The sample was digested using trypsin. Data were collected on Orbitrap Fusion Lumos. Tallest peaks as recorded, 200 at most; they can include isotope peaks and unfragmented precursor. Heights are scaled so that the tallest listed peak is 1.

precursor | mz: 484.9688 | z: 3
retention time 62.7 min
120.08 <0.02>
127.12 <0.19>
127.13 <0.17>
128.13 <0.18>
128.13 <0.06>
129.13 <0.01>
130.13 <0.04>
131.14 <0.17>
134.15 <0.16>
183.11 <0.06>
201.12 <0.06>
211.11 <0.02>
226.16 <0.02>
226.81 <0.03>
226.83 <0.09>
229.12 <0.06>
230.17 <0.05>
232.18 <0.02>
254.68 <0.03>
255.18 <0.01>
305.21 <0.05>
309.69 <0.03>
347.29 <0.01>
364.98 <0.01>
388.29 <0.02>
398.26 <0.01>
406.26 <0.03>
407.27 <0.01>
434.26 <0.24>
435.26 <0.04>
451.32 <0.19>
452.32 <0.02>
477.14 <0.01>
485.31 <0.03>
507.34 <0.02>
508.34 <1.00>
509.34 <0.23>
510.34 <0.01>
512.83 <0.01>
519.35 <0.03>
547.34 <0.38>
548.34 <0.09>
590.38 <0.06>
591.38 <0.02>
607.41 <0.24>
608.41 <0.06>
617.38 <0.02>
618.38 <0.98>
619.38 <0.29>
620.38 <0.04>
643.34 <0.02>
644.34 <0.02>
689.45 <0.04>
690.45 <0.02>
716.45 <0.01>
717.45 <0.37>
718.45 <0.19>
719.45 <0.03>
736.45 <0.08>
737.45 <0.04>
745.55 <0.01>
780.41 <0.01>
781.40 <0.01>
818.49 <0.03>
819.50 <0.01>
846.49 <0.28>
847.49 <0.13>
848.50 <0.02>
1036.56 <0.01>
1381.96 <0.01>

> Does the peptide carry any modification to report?
Yes, record a TMTpro tag on the N-terminus and a TMTpro tag on K8.

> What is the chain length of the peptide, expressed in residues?
8 residues.

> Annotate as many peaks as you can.
y1	451.32
y1²⁺	226.16
y2	508.34
y2²⁺	254.68
y3	607.41
y4	736.45
b1	434.26
b2	547.34
b3	618.38
b4	717.45
b5	846.49
y5-NH3	818.49
a1	406.26
a2	519.35
a3	590.38
a4	689.45
VE-CO internal	201.12
VE-H2O internal	211.11
VE internal	229.12
whole tag	305.21
reporter ion	127.12
reporter ion	127.13
reporter ion	128.13
reporter ion	128.13
reporter ion	129.13
reporter ion	130.13
reporter ion	131.14
reporter ion	134.15
y2²⁺ iso1	255.18
a1 iso1	407.27
b1 iso1	435.26
y1 iso1	452.32
y2 iso1	509.34
y2 iso2	510.34
b2 iso1	548.34
a3 iso1	591.38
y3 iso1	608.41
b3 iso1	619.38
b3 iso2	620.38
a4 iso1	690.45
b4 iso1	718.45
b4 iso2	719.45
y4 iso1	737.45
y5-NH3 iso1	819.50
b5 iso1	847.49
b5 iso2	848.50

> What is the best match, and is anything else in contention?
* (+304.21)-ELAVEVGK(+304.21) - 0.99

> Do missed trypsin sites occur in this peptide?
No, none.